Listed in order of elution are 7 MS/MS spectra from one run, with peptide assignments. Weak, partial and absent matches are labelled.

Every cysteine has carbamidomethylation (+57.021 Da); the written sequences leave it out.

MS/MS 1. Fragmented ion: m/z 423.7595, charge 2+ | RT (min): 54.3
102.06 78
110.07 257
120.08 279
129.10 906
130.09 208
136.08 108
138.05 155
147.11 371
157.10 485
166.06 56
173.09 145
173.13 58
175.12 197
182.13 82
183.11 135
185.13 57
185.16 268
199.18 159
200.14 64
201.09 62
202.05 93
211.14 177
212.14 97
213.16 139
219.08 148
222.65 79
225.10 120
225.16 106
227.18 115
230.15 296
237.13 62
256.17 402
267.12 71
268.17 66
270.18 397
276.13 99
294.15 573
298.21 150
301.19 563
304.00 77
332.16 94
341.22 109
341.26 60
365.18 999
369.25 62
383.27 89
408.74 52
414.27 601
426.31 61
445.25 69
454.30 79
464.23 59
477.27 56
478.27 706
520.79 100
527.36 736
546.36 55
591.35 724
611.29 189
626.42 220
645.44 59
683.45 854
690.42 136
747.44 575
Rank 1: VGVLIAM[+15.9949]K
Match probability: 0.99
Peak annotations: 129.10 [a2]; 130.09 [y1-NH3]; 147.11 [y1]; 157.10 [b2]; 185.13 [internal IA]; 185.16 [internal VL-CO]; 199.18 [internal LI-CO]; 213.16 [internal VL]; 219.08 [internal AM[+15.9949]]; 227.18 [internal LI]; 230.15 [y2-CH4SO]; 256.17 [b3]; 270.18 [internal GVL]; 294.15 [y2]; 298.21 [internal LIA]; 301.19 [y3-CH4SO]; 332.16 [internal IAM[+15.9949]]; 341.26 [a4]; 365.18 [y3]; 369.25 [b4]; 383.27 [internal GVLI]; 414.27 [y4-CH4SO]; 445.25 [internal LIAM[+15.9949]]; 478.27 [y4]; 527.36 [y5-CH4SO]; 591.35 [y5]; 626.42 [y6-CH4SO]; 683.45 [y7-CH4SO]; 690.42 [y6]; 747.44 [y7]

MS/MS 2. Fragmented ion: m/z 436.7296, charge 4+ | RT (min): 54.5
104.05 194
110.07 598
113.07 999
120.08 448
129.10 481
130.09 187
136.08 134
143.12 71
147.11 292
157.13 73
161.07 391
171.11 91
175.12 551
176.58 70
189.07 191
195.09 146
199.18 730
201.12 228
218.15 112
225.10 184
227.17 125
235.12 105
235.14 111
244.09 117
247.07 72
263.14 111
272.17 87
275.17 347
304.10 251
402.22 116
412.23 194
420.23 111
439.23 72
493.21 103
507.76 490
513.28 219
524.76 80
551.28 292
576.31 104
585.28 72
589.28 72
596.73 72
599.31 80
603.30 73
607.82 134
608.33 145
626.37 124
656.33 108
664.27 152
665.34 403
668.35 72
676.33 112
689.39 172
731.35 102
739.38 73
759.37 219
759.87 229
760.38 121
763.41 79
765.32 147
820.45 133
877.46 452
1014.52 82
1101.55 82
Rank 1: ILGMDLSHGGHLTHGAK
Match probability: 0.99
Peak annotations: 104.05 [imm. M]; 110.07 [imm. H]; 129.10 [y1-H2O]; 130.09 [y1-NH3]; 143.12 [internal LG-CO]; 147.11 [y1]; 161.07 [internal GM-CO]; 171.11 [internal LG]; 189.07 [internal GM]; 195.09 [internal HG]; 199.18 [a2]; 201.12 [y2-NH3]; 218.15 [y2]; 225.10 [internal SH]; 227.17 [b2]; 247.07 [internal MD]; 275.17 [y3]; 304.10 [internal GMD]; 402.22 [y8-NH3^2]; 412.23 [y4]; 439.23 [y9^2]; 507.76 [y10^2]; 513.28 [y5]; 551.28 [y11^2]; 599.31 [y12-NH3^2]; 607.82 [y12^2]; 626.37 [y6]; 656.33 [y13-H2O^2]; 665.34 [y13^2]; 759.37 [y15^2]; 759.87 [y15^2+i]; 820.45 [y8]; 877.46 [y9]; 1014.52 [y10]; 1101.55 [y11]

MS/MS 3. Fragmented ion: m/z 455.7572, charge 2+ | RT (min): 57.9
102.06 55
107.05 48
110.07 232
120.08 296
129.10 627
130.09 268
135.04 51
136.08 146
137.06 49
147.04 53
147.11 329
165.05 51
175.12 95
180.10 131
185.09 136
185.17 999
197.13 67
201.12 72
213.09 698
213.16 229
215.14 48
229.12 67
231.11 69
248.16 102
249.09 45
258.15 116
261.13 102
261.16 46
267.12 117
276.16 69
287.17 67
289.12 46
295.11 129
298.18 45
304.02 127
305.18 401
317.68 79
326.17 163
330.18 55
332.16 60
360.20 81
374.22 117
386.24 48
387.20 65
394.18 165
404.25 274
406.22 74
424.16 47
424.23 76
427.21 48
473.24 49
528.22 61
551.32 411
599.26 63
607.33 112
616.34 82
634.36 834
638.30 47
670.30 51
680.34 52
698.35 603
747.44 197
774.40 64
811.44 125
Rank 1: VIM[+15.9949]FVGTK
Match probability: 0.99
Peak annotations: 120.08 [imm. F]; 129.10 [y1-H2O]; 130.09 [y1-NH3]; 147.11 [y1]; 185.17 [a2]; 213.16 [b2]; 248.16 [y2]; 258.15 [internal VGT]; 261.13 [internal IM[+15.9949]]; 267.12 [internal M[+15.9949]F-CO]; 287.17 [y3-H2O]; 295.11 [internal M[+15.9949]F]; 305.18 [y3]; 360.20 [b3]; 374.22 [y7-CH4SO^2]; 386.24 [y4-H2O]; 394.18 [internal M[+15.9949]FV]; 404.25 [y4]; 406.22 [y7^2]; 551.32 [y5]; 634.36 [y6-CH4SO]; 680.34 [y6-H2O]; 698.35 [y6]; 747.44 [y7-CH4SO]; 811.44 [y7]

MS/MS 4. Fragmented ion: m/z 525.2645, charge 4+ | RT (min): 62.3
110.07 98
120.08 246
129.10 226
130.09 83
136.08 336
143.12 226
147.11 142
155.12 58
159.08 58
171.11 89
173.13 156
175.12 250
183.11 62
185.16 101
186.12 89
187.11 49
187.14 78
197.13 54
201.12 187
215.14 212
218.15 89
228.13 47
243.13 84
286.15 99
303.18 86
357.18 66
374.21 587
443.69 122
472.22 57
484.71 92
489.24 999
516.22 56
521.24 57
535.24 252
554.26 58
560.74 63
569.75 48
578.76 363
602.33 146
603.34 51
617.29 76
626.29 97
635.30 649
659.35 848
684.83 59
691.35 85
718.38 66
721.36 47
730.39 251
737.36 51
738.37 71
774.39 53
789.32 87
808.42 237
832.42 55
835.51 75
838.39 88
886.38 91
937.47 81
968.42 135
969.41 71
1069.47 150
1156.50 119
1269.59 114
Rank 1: ISTGGYHHSTLDVAGLDAQR
Match probability: 0.98
Peak annotations: 110.07 [imm. H]; 136.08 [imm. Y]; 143.12 [internal VA-CO]; 159.08 [internal TG]; 171.11 [internal VA]; 173.13 [a2]; 175.12 [y1]; 183.11 [b2-H2O]; 187.14 [internal TL-CO]; 197.13 [internal TL-H2O]; 201.12 [b2]; 215.14 [internal TL]; 228.13 [internal VAG]; 286.15 [y2-NH3]; 303.18 [y2]; 374.21 [y3]; 472.22 [y4-NH3]; 489.24 [y4]; 521.24 [b10^2]; 602.33 [y5]; 626.29 [b12-H2O^2]; 635.30 [b12^2]; 659.35 [y6]; 684.83 [b13^2]; 730.39 [y7]; 1269.59 [b12]

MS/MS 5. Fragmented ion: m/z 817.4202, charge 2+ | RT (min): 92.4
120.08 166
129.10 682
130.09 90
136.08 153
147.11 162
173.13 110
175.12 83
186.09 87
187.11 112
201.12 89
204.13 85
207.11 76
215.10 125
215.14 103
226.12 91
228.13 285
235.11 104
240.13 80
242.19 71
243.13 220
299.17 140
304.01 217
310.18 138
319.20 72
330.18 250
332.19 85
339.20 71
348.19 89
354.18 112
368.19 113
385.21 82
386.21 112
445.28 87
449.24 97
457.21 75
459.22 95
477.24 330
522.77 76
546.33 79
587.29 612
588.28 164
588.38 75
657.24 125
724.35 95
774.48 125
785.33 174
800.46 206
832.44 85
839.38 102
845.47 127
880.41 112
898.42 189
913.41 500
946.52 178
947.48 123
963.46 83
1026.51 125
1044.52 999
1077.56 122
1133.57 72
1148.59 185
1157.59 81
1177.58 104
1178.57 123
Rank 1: FSIEIPDEDAEKIK
Match probability: 0.99
Peak annotations: 120.08 [imm. F]; 129.10 [y1-H2O]; 130.09 [y1-NH3]; 147.11 [y1]; 207.11 [a2]; 235.11 [b2]; 242.19 [y2-H2O]; 330.18 [b3-H2O]; 348.19 [b3]; 449.24 [a4]; 459.22 [b4-H2O]; 477.24 [b4]; 522.77 [y9^2]; 588.38 [y5]; 657.24 [internal PDEDAE]; 832.44 [y7]; 947.48 [y8]; 1026.51 [y9-H2O]; 1044.52 [y9]
Further peaks fit a co-eluting peptide: INASVAMTGELTLQGK, charge 2, m/z 816.93; its peaks: 204.13 [y2]; 228.13 [b2]; 299.17 [b3]; 332.19 [y3]; 445.28 [y4]; 546.33 [y5]; 1077.56 [y10]

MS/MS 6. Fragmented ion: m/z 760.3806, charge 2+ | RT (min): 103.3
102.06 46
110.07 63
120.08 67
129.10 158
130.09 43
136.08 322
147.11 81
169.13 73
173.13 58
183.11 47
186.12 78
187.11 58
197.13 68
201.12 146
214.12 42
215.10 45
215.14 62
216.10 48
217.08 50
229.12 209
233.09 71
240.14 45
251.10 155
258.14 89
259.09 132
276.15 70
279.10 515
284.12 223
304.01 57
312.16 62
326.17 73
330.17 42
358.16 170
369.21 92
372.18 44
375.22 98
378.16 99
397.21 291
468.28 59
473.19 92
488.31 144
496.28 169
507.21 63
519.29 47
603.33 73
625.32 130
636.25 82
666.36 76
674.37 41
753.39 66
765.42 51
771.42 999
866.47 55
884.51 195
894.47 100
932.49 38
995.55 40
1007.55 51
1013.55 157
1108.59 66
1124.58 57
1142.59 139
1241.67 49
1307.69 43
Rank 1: YDVEEIPADLVEK
Match probability: 0.99
Peak annotations: 102.06 [imm. E]; 129.10 [y1-H2O]; 130.09 [y1-NH3]; 136.08 [imm. Y]; 147.11 [y1]; 187.11 [internal DV-CO]; 201.12 [internal VE-CO]; 215.10 [internal DV]; 229.12 [internal VE]; 251.10 [a2]; 258.14 [y2-H2O]; 259.09 [internal EE]; 276.15 [y2]; 279.10 [b2]; 284.12 [internal PAD]; 358.16 [internal VEE]; 372.18 [internal EEI]; 375.22 [y3]; 378.16 [b3]; 397.21 [internal IPAD]; 473.19 [internal DVEE]; 488.31 [y4]; 496.28 [internal PADLV]; 507.21 [b4]; 603.33 [y5]; 625.32 [internal PADLVE]; 636.25 [b5]; 674.37 [y6]; 771.42 [y7]; 884.51 [y8]; 995.55 [y9-H2O]; 1013.55 [y9]; 1124.58 [y10-H2O]; 1142.59 [y10]; 1241.67 [y11]

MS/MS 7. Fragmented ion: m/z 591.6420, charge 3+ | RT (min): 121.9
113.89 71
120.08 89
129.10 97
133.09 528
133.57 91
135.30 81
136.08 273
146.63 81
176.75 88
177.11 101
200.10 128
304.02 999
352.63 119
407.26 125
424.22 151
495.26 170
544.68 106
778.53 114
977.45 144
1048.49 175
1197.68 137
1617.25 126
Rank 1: EIAQAVLADYEYFLK
Match probability: 0.60
Competing matches: something unlisted (prob. 0.40)
Peak annotations: 120.08 [imm. F]; 129.10 [y1-H2O]; 136.08 [imm. Y]; 407.26 [y3]; 424.22 [b4-H2O]; 495.26 [b5-H2O]; 977.45 [y7]; 1048.49 [y8]

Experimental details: Organism(s): Helicobacter cinaedi CCUG 18818 = ATCC BAA-847. Proteome of Helicobacter cinaedi strain BAA-847 was profiled under standard culture conditions and after 24 h infection of M1-type macrophages derived from donor blood, to find proteins linked to pathogenicity and foam cell formation. Sample details: strain: ATCC BAA-847. Proteins were subjected to digestion with trypsin. Instrument | Q Exactive HF.